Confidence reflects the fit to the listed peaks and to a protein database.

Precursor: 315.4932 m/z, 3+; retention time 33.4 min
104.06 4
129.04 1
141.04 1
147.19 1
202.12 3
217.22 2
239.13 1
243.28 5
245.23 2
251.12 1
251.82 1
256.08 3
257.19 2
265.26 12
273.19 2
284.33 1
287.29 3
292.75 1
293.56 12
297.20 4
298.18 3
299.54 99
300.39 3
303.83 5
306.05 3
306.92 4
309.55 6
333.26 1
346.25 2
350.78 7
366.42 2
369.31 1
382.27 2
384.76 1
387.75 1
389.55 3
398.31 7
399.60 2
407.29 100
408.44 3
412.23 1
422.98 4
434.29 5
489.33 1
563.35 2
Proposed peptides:
1. MLHETWK (0.99)
Modified residues: none | Calculated mass: 943.4586 Da | Precursor error: -0.8 ppm | Share of listed intensity explained: 37% | Backbone bonds with an ion: 5 of 6 | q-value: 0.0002 | Species: Staphylococcus aureus | Stretches of unproven order: W6-K7
Explained peaks: 245.23 -> b(2), 306.92 -> b(5)^2, 350.78 -> y(5)^2, 382.27 -> b(3), 407.29 -> y(6)^2, 434.29 -> y(3), 563.35 -> y(4)

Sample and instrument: Taxon: Staphylococcus aureus subsp. aureus str. Newman. Glass-bead lysis, TCEP reduction, iodoacetamide alkylation, tryptic in-solution digest, C18 ZipTip desalting; nanoLC (20 cm C18, 180 min acetonitrile gradient) on Orbitrap Elite/Velos Pro, full scan at 60,000 resolution, top-20 CID MS/MS in ion trap. Proteins were digested with trypsin. Tandem mass spectra were obtained by CID. Fragment tolerance: 0.5 m/z.